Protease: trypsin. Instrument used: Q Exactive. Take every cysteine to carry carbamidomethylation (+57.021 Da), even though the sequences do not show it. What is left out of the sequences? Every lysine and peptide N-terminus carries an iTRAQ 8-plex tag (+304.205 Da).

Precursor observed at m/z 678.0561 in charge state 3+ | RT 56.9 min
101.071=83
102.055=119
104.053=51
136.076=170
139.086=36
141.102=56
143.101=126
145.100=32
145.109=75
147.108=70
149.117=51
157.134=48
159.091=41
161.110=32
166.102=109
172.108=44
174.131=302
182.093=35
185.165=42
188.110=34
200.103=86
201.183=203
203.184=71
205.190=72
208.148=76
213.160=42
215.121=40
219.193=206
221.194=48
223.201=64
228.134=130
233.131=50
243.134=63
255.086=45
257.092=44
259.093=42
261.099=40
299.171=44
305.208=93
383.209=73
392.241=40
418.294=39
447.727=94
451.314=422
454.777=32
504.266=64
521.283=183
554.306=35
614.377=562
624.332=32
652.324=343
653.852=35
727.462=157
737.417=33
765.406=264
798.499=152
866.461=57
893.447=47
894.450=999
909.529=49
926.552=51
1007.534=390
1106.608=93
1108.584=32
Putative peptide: SEMLEIVQAIYK (0.90)
Elemental formula: C78[13C]14H154N20[15N]2O26S | Precursor error: -3.5 ppm | Matched intensity: 65% | Observed mass: 2031.146 Da
Explained peaks: 894.450 b5, 614.377 y2, 451.314 y1, 1007.534 b6, 652.324 b3, 765.406 b4, 521.283 b2, 136.076 immonium Y, 727.462 y3, 798.499 y4, 228.134 int. VQ, 102.055 immonium E, 1106.608 b7, 305.208 whole tag, 200.103 int. QA, 101.071 immonium Q, 243.134 int. LE, 926.552 y5, 104.053 immonium M, 909.529 y5-NH3, 172.108 int. QA-CO, 299.171 int. VQA, 213.160 int. IV, 185.165 int. IV-CO, 392.241 b1, 737.417 a4, 624.332 a3